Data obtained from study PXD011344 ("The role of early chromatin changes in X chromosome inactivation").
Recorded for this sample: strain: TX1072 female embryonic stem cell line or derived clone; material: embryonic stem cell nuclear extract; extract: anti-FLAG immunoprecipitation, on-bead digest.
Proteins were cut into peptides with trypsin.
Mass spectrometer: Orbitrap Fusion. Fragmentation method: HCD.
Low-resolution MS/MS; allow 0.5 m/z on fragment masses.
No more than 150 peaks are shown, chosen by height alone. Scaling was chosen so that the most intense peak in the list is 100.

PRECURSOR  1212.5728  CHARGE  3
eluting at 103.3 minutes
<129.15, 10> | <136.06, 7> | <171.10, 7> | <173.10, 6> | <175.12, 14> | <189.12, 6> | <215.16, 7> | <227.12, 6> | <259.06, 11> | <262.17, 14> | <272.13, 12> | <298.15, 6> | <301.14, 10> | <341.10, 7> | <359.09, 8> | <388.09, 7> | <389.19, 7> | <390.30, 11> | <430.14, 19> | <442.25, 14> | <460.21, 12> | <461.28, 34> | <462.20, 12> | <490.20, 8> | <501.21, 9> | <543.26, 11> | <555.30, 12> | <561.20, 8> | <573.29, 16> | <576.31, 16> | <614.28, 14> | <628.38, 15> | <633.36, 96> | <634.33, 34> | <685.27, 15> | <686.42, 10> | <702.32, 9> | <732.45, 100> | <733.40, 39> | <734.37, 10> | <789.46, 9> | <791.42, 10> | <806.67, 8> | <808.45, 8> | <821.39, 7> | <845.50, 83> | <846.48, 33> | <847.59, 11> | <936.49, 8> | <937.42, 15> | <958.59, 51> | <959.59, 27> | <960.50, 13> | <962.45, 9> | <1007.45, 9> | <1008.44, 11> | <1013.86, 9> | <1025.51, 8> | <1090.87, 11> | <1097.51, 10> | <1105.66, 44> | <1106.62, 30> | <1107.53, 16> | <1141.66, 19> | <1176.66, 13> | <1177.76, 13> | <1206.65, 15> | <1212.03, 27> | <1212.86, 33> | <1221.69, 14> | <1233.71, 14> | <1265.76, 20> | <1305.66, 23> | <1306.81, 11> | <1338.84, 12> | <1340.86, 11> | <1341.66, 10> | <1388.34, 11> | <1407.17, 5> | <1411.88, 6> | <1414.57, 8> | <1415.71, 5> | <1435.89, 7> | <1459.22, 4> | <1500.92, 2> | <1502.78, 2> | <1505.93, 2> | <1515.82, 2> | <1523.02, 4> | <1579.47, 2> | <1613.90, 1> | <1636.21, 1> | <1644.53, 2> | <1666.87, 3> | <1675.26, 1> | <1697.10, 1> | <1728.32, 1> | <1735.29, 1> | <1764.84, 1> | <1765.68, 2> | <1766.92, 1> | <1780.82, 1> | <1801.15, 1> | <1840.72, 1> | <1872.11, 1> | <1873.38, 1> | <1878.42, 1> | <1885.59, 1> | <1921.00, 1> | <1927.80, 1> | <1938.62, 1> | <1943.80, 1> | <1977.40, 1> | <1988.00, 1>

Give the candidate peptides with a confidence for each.
STTSTIESFAAQEKQMEVCEVCGAFLIVGDAQSR
Probability correct: 0.99

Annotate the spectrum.
* 171.10 = b2-H2O
* 175.12 = y1
* 189.12 = b2
* 262.17 = y2
* 272.13 = b3-H2O
* 359.09 = b4-H2O
* 390.30 = y3
* 460.21 = b5-H2O
* 461.28 = y4
* 462.20 = y4+i
* 573.29 = b6-H2O
* 576.31 = y5
* 633.36 = y6
* 634.33 = y6+i
* 702.32 = b7-H2O
* 732.45 = y7
* 733.40 = y7+i
* 789.46 = b8-H2O
* 845.50 = y8
* 846.48 = y8+i
* 936.49 = b9-H2O
* 958.59 = y9
* 959.59 = y9+i
* 1007.45 = b10-H2O
* 1013.86 = y19^2
* 1025.51 = b10
* 1105.66 = y10
* 1106.62 = y10+i
* 1141.66 = b21-H2O^2
* 1176.66 = y11
* 1221.69 = b23-H2O^2
* 1233.71 = y12
* 1435.89 = y14
* 1579.47 = b30-H2O^2
* 1766.92 = y17

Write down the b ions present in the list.
b2 and b10.